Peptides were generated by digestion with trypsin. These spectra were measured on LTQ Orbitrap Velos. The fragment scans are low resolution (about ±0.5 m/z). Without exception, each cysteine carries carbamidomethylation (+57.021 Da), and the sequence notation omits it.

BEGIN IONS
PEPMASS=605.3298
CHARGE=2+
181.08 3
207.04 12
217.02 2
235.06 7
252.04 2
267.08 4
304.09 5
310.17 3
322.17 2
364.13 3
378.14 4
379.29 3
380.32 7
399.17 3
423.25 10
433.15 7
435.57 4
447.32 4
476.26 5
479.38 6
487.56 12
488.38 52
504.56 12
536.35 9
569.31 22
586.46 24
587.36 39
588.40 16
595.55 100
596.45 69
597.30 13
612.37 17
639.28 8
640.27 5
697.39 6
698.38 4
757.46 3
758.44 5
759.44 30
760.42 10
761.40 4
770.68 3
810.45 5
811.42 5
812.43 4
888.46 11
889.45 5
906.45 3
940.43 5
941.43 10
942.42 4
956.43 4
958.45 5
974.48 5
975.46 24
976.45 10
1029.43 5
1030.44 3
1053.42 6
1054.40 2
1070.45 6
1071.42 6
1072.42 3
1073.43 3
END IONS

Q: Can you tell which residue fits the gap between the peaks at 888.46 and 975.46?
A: Subtraction gives 87.00, which matches the residue mass of serine (S) (87.03).

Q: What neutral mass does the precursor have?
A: 1208.645 Da, where the mass equals 2 times (m/z − 1.00728).

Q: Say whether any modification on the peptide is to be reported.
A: Yes. Modification(s): a SILAC label on K7 and a heavy SILAC label on R10.

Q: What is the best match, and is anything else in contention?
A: SFSEFGK(+4)LER(+6)
Probability correct: 99%
Could also be: none found

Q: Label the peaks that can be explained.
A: 488.38 is y8^2; 759.44 is y6; 975.46 is y8; 612.37 is y5; 207.04 is a2; 888.46 is y7; 423.25 is y3; 976.45 is y8 iso1; 760.42 is y6 iso1; 433.15 is b4-H2O; 380.32 is y6^2; 235.06 is b2; 1029.43 is b9; 958.45 is y8-NH3; 889.45 is y7 iso1; 304.09 is b3-H2O; 310.17 is y2; 1030.44 is b9 iso1; 181.08 is y1; 322.17 is b3; 217.02 is b2-H2O

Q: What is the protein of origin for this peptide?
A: Heterogeneous nuclear ribonucleoprotein R (HNRNPR, O43390), residues 360 to 369.

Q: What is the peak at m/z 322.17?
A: m/z 322.17 is due to b3, that is, the first 3 residues (SFS), charge 1+.

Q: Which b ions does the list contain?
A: b2, b3 and b9.